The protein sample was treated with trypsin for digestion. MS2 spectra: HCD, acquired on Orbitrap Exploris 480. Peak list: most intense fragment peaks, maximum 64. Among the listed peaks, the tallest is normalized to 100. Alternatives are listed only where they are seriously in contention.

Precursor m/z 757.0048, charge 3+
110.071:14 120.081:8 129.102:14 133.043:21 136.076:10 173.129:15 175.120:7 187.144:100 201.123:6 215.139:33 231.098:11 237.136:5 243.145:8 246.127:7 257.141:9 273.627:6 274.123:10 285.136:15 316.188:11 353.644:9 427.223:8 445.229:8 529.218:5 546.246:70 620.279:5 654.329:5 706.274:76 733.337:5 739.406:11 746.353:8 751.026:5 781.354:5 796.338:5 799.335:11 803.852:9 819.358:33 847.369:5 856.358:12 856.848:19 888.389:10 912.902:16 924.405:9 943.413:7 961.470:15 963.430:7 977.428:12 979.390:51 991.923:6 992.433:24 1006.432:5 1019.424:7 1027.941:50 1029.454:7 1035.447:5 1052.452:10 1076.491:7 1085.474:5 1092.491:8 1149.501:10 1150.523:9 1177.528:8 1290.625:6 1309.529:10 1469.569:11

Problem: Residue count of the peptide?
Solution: A total of 18 residues.

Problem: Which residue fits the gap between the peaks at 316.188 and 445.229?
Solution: Taking the difference yields 129.041, in agreement with glutamate (E), residue mass 129.043.

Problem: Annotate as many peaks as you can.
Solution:
y1: 175.120
y4: 546.246
y4²⁺: 273.627
y5: 706.274
y5²⁺: 353.644
y6: 819.358
y7: 979.390
y8: 1092.491
y9: 1149.501
y10: 1309.529
y11: 1469.569
y12²⁺: 799.335
y13²⁺: 856.358
y14²⁺: 912.902
y15²⁺: 977.428
y16²⁺: 1027.941
b2: 215.139
b3: 316.188
b4: 445.229
b10: 1177.528
b11: 1290.625
y4-NH3: 529.218
y16-NH3²⁺: 1019.424
b4-H2O: 427.223
a2: 187.144
internal-TE: 231.098
internal-NK: 243.145
internal-LC[Carbamidomethyl]-CO: 246.127
internal-LC[Carbamidomethyl]: 274.123
immonium C(cam): 133.043

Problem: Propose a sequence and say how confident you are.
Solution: TLTELNKC[Carbamidomethyl]C[Carbamidomethyl]GLC[Carbamidomethyl]IC[Carbamidomethyl]PC[Carbamidomethyl]NR
Confidence: near certain, 99%
Also possible: none

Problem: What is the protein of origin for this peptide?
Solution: Synaptosomal-associated protein 23 (Snap23, O09044), residues 72 to 89.

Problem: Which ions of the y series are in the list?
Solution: y1, y4, y5, y6, y7, y8, y9, y10, y11, y12, y13, y14, y15 and y16.

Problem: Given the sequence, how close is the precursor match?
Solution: A theoretical m/z of 757.0053 puts the error at -0.7 ppm.

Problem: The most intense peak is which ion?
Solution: The peak at m/z 187.144 belongs to a2, i.e. the first 2 residues (TL), charge 1+, minus CO.